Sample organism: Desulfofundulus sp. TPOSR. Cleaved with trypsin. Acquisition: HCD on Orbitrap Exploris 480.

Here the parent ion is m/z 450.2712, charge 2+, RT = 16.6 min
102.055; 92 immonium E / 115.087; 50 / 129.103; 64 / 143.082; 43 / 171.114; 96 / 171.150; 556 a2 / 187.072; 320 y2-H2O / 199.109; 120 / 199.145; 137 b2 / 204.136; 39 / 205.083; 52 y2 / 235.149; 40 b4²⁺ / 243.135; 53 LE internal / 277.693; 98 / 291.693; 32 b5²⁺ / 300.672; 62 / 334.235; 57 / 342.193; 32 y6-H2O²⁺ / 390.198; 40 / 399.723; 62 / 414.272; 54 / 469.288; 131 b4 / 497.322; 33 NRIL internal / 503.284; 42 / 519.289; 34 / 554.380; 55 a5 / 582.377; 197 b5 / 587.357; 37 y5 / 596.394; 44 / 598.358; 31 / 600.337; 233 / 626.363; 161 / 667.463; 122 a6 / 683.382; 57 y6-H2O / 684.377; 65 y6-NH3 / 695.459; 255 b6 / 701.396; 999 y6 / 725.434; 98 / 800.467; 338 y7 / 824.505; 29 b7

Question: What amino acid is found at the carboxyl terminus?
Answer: Residue: glycine (G).

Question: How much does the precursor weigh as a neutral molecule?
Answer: The expression (m/z − 1.00728) × 2 evaluates to 898.528 Da.

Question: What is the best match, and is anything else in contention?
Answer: VVNRILEG
Probability correct: 0.99
Could also be: none